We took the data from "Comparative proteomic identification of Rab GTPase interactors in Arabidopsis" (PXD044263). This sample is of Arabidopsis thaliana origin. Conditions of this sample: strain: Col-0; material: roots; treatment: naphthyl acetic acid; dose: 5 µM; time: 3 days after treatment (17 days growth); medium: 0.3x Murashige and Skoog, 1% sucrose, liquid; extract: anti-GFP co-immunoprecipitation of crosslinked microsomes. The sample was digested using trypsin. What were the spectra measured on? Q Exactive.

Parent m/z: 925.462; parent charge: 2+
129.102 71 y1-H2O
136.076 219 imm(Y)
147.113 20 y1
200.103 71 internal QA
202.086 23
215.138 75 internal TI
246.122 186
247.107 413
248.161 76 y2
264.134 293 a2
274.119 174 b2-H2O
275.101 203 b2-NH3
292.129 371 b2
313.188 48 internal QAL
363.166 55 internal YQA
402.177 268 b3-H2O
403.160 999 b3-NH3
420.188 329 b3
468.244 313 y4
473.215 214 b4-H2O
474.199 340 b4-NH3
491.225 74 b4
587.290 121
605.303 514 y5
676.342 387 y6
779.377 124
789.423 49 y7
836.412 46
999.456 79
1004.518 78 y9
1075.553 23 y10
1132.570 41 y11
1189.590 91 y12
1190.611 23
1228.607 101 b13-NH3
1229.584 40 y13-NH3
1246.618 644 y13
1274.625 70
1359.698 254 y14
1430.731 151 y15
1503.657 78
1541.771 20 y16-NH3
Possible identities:
1. QYQALGGGANTIAHGYTK | 0.99
Modified residues: none
Elemental formula: C81H124N24O26
Calculated monoisotopic mass: 1848.9119 Da
Explained intensity: 85%
Bonds covered: 14 of 17
Neutral mass: 1848.909 Da
Residues whose order the peaks leave open: Q1-Y2, N10-T11, G15-Y16